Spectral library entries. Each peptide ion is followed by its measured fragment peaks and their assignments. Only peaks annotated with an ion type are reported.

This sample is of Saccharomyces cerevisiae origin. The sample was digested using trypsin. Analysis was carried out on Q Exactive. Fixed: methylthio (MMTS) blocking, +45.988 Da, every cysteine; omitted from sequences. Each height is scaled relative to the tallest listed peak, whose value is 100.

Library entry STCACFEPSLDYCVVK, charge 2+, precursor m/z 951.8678
> picco 136.075: 12 imm(Y)
> picco 147.112: 3 y1+
> picco 171.076: 19 b2-H2O+
> picco 189.086: 12 b2+
> picco 221.041: 13 internal-CA
> picco 246.180: 4 y2+
> picco 269.077: 7 internal-CF-CO
> picco 277.117: 9 internal-FE
> picco 297.071: 5 internal-CF
> picco 320.072: 33 b3-H2O+
> picco 338.082: 18 b3+
> picco 370.037: 9 internal-CAC
> picco 391.110: 8 b4-H2O+
> picco 409.119: 11 b4+
> picco 413.202: 20 internal-PSLD
> picco 494.242: 14 y4+
> picco 540.106: 4 b5-H2O+
> picco 558.118: 3 b5+
> picco 576.264: 9 internal-PSLDY
> picco 657.304: 21 y5+
> picco 772.331: 12 y6+
> picco 885.417: 3 y7+
> picco 972.447: 4 y8+
> picco 1069.499: 100 y9+
> picco 1180.528: 9 y10-H2O+
> picco 1345.599: 15 y11+
> picco 1494.606: 14 y12+
Posterior probability: 99%

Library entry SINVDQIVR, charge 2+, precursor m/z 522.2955
> picco 84.044: 5 imm(Q-NH3)
> picco 86.096: 100 imm(L/I)
> picco 87.055: 21 imm(N)
> picco 88.039: 4 imm(D)
> picco 173.127: 72 a2+
> picco 175.118: 30 y1+
> picco 185.163: 4 internal-IV-CO
> picco 201.122: 25 b2+
> picco 213.157: 4 internal-IV
> picco 315.164: 7 b3+
> picco 515.327: 20 y4+
> picco 630.353: 33 y5+
> picco 729.415: 16 y6+
> picco 843.464: 45 y7+
Posterior probability: 99%

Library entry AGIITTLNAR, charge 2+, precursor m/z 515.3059
> picco 74.060: 3 imm(T)
> picco 86.097: 100 imm(L/I)
> picco 101.071: 2 a2+
> picco 175.119: 4 y1+
> picco 187.143: 4 internal-IT-CO
> picco 197.128: 3 internal-IT-H2O
> picco 199.180: 5 internal-II-CO
> picco 214.154: 3 a3+
> picco 215.137: 5 internal-IT
> picco 227.175: 2 internal-II
> picco 242.149: 23 b3+
> picco 343.170: 2 y3-NH3+
> picco 360.197: 3 y3+
> picco 473.281: 7 y4+
> picco 574.328: 18 y5+
> picco 657.359: 2 y6-H2O+
> picco 675.375: 55 y6+
> picco 788.459: 28 y7+
Posterior probability: 99%

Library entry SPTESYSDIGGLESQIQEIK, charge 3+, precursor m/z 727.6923
> picco 260.196: 22 y2+
> picco 371.189: 19 internal-IQE
> picco 371.232: 25 y3-H2O+
> picco 389.239: 23 y3+
> picco 415.182: 24 b4+
> picco 500.275: 24 y4-NH3+
> picco 517.296: 35 y4+
> picco 630.380: 50 y5+
> picco 741.416: 16 y6-NH3+
> picco 758.439: 17 y6+
> picco 845.471: 100 y7+
> picco 849.316: 21 b8-H2O+
> picco 867.333: 62 b8+
> picco 974.515: 78 y8+
> picco 1076.451: 24 b11-H2O+
> picco 1094.464: 37 b11+
> picco 1201.645: 26 y11+
Posterior probability: 99%